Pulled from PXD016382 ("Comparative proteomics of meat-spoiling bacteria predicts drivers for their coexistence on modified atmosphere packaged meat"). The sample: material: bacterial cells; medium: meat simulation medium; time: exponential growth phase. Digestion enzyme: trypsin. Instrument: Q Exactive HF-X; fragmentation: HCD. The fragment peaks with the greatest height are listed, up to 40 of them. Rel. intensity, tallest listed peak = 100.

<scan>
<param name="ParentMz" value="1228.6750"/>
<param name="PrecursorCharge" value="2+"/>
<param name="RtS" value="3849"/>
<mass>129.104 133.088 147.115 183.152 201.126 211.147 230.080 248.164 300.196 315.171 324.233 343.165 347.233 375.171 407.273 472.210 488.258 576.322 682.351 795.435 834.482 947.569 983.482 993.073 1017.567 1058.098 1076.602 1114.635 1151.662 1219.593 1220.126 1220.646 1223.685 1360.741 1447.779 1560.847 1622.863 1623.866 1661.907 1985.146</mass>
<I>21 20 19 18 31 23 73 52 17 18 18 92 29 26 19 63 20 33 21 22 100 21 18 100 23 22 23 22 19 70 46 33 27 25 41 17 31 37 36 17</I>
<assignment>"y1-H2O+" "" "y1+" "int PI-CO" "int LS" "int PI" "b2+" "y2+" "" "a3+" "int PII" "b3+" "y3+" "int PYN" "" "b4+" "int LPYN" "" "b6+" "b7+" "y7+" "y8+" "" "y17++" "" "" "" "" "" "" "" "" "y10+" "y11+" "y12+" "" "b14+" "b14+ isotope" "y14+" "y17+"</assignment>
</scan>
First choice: NDIEPIITLSHFELPYNLVTK
Chance of being right: 99%
Chemical formula: C114H178N26O34
Precursor error: +14.5 ppm
Share of listed intensity explained: 72%
Bonds covered: 13 of 20
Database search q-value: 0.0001
Neutral mass: 2455.335 Da
Order taken from the database: N1-D2, P5-I6, T8-L9, F12-E13, P15-L18